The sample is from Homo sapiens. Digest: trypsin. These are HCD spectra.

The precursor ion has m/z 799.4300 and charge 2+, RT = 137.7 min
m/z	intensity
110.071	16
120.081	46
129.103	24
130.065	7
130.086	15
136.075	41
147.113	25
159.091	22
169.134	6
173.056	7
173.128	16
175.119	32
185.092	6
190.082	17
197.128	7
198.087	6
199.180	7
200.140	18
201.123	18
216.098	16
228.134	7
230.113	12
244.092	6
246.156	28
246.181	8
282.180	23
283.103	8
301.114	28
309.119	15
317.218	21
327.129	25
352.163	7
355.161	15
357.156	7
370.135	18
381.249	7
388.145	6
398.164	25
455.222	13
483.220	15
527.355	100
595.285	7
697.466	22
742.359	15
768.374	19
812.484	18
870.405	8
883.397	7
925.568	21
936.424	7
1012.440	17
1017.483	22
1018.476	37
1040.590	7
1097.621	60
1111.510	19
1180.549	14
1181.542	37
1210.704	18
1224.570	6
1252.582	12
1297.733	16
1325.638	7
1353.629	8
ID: N[Deamidated]GQSLGDLDGIPIAVK (99%)
Precursor mass error: +6.0 ppm | Bond coverage: 12 of 15 | Neutral mass: 1596.845 Da
Peak assignments:
147.113 → y1
246.181 → y2
317.218 → y3
527.355 → y5
697.466 → y7
812.484 → y8
925.568 → y9
1040.590 → y10
1097.621 → y11
1210.704 → y12
1297.733 → y13
173.056 → b2
301.114 → b3
388.145 → b4
129.103 → y1-H2O
130.086 → y1-NH3
283.103 → b3-H2O
370.135 → b4-H2O
483.220 → b5-H2O
282.180 → internal PIA
381.249 → internal GIPI